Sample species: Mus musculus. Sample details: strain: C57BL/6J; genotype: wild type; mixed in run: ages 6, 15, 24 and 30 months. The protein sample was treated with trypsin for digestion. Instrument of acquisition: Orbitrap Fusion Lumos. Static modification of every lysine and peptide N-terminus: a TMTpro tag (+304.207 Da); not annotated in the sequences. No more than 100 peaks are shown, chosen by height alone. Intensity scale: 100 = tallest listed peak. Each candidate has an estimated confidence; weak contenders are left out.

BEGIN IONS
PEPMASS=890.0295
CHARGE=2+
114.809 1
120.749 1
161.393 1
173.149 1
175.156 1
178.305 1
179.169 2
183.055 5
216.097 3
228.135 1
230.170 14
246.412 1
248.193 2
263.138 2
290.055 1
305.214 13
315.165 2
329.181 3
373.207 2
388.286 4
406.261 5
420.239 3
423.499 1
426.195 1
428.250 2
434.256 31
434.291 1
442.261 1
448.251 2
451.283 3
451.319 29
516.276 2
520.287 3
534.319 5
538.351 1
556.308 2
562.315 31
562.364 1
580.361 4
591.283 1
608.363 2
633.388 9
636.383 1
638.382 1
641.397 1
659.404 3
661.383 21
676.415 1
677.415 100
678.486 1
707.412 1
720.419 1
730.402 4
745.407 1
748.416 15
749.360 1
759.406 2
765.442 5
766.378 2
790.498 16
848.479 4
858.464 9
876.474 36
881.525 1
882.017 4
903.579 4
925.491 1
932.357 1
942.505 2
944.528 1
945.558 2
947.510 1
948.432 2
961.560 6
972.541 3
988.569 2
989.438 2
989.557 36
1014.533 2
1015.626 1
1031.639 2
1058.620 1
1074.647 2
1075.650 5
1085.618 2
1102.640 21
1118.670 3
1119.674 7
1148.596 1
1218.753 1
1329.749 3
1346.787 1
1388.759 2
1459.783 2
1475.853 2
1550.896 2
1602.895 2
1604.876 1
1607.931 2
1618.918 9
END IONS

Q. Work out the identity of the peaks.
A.
* 216.097 = internal-SQ
* 228.135 = internal-QV
* 305.214 = whole tag
* 315.165 = internal-QVS
* 329.181 = internal-SQL
* 406.261 = a1+
* 428.250 = internal-VSQL
* 434.256 = b1+
* 434.291 = y1-NH3+
* 451.319 = y1+
* 534.319 = a2+
* 562.315 = b2+
* 580.361 = y2+
* 633.388 = a3+
* 659.404 = y3-H2O+
* 661.383 = b3+
* 677.415 = y3+
* 720.419 = a4+
* 730.402 = b4-H2O+
* 748.416 = b4+
* 790.498 = y4+
* 848.479 = a5+
* 858.464 = b5-H2O+
* 876.474 = b5+
* 903.579 = y5+
* 961.560 = a6+
* 989.557 = b6+
* 1031.639 = y6+
* 1074.647 = a7+
* 1085.618 = b7-NH3+
* 1102.640 = b7+
* 1118.670 = y7+

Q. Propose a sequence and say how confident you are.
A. EQVSQLLPEK (prob. 99%)

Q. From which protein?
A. Deoxynucleoside triphosphate triphosphohydrolase SAMHD1 (Samhd1, Q60710), residues 577 to 586.